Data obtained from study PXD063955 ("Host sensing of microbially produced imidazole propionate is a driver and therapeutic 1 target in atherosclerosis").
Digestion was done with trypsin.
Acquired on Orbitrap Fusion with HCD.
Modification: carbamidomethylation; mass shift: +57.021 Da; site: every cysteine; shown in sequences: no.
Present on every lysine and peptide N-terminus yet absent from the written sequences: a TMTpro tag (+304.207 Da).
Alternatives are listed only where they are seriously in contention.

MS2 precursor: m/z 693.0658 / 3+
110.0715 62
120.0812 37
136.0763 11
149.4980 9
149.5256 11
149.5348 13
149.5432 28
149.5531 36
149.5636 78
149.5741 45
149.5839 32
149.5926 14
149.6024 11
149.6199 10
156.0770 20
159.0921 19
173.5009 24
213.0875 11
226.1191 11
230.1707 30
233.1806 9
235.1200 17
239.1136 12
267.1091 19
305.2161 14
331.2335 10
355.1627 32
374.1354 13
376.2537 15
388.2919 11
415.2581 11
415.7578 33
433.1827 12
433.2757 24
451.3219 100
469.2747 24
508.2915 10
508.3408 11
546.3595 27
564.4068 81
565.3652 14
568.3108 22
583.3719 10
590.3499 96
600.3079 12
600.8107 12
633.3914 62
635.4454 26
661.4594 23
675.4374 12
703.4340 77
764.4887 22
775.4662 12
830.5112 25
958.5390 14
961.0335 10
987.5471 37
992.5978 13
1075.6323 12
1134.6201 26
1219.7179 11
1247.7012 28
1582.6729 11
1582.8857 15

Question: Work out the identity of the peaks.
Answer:
| m/z | ion |
|---|---|
| 451.32 | y1 +K |
| 564.41 | y2 +L |
| 830.51 | y4 +HE |
| 415.76 | y4^2 |
| 433.28 | b1 +Q |
| 546.36 | b2 +I |
| 633.39 | b3 +S |
| 987.55 | b6 +PQE |
| 1134.62 | b7 +F |
| 1247.70 | b8 +L |
| 675.44 | y3-18 |
| 355.16 | PQE internal |
| 110.07 | imm. H |
| 120.08 | imm. F |
| 305.22 | cleaved tag |

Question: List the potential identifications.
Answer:
1. QISPQEFLHELK (prob. 90%)

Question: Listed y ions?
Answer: y1, y2 and y4.

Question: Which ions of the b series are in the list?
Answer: b1, b2, b3, b6, b7 and b8.

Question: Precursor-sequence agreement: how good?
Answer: The expected m/z is 693.0694, making the error -5.2 ppm.

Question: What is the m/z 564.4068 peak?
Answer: m/z 564.4068 is y2: the last 2 residues (LK), charge 1+.